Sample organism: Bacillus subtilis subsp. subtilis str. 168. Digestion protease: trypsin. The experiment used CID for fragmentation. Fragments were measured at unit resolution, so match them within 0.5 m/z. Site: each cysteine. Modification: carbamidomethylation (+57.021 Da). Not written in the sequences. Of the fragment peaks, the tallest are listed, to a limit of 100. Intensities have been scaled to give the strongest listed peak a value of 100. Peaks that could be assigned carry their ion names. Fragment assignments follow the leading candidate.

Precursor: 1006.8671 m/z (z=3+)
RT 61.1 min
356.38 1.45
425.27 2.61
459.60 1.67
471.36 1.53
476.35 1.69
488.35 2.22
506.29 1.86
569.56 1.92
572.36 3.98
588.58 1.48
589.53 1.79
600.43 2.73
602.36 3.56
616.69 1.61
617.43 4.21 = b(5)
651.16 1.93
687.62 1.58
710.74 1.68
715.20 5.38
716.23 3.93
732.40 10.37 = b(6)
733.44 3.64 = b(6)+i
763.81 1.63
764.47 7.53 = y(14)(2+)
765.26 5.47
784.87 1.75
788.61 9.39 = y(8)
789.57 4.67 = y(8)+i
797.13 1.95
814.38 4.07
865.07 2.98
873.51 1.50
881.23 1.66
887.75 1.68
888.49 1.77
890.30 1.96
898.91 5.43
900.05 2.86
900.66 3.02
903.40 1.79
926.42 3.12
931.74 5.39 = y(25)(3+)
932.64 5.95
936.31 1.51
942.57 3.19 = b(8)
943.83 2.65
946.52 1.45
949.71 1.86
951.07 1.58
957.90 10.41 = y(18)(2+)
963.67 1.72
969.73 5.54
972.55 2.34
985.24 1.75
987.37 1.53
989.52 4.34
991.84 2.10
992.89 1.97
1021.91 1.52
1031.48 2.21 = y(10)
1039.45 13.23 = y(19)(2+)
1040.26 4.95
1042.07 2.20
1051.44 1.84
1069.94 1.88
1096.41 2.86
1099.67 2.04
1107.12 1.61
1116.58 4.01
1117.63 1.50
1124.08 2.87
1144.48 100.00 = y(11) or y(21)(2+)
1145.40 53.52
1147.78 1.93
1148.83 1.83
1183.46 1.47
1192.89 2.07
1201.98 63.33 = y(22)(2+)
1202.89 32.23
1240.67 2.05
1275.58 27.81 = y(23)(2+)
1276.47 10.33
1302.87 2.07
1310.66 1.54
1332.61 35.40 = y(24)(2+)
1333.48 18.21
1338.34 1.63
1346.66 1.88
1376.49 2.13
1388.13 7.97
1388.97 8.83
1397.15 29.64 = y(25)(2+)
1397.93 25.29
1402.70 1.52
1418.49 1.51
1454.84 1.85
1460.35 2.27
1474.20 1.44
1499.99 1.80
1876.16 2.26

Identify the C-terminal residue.
Lysine (K).

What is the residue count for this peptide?
Residue count: 27.

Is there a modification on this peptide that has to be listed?
Negative.

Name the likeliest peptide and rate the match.
ILENFDPIYDATVVQRLQDAEAVTIGK
Estimated confidence: very strong